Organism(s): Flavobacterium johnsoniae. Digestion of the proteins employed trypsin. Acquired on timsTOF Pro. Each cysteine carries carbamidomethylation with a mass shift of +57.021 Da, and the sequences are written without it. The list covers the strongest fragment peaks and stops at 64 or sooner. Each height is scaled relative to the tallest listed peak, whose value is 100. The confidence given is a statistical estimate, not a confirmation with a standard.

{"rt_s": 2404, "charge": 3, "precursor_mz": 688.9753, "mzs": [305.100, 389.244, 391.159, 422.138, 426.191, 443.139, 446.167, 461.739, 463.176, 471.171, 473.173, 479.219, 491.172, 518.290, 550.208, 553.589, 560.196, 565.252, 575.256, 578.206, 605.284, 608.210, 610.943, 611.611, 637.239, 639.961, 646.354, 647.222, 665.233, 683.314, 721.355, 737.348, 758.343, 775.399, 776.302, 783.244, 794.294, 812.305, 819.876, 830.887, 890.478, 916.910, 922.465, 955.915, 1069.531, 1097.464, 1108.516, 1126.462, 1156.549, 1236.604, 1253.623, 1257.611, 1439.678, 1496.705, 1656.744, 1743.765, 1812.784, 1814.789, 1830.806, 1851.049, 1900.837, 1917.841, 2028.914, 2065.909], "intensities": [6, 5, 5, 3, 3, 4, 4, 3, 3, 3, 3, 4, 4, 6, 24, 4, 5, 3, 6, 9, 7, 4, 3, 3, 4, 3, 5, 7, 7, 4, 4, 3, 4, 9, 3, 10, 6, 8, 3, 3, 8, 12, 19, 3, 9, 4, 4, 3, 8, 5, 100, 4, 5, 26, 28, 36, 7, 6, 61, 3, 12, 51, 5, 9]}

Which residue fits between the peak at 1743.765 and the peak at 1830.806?
Taking the difference yields 87.041, in agreement with serine (S), residue mass 87.032.

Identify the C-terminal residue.
Lysine [K].

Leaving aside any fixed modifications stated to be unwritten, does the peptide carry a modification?
Negative.

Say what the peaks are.
y10 (1253.623); y15 (1830.806); y16 (1917.841); y14 (1743.765); y13 (1656.744); y12 (1496.705); y7 (922.465); y16-NH3 (1900.837); y6 (775.399); y8 (1069.531); y9 (1156.549); b7 (812.305); y15-H2O (1812.784); y4 (518.290); b7-H2O (794.294); y3 (389.244); y5 (646.354); y10-NH3 (1236.604); b4-H2O (391.159); y11 (1439.678); int SCGW (491.172); b6-H2O (608.210); y13-H2O²⁺ (819.876); y7²⁺ (461.739); y15³⁺ (610.943)

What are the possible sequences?
FSSSCGWPSFFEQENKK (confidence 99%)